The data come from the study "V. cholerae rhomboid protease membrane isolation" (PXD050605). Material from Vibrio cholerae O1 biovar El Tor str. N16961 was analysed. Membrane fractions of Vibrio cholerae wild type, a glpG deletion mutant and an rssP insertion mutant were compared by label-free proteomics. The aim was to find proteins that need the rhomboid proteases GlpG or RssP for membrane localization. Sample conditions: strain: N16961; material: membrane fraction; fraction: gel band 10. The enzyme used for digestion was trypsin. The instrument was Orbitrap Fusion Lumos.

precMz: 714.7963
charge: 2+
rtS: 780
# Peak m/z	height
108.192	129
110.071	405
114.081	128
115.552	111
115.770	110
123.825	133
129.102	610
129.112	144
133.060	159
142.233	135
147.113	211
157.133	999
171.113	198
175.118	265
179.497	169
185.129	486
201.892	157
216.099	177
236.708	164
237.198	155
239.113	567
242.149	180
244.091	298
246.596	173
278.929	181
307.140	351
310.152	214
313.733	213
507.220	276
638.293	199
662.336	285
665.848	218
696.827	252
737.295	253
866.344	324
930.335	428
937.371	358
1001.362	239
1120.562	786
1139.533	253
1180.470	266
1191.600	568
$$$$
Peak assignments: 147.113 (y(1)), 307.140 (y(2)), 507.220 (y(4)), 930.335 (y(7)), 1001.362 (y(8)), 185.129 (b(2)), 129.102 (y(1)-H2O), 737.295 (y(6)-CH4SO), 937.371 (y(8)-CH4SO), 157.133 (a(2))
Proposed peptide: AIDQAEM(ox)M(ox)AEC(cam)K [99%]
PTMs: oxidation on M7, oxidation on M8 and carbamidomethylation on C11
Molecular formula: C55H93N15O23S3
Theoretical neutral mass: 1427.5731 Da
Precursor error: +3.5 ppm
Intensity explained: 35%
Taxon: Vibrio cholerae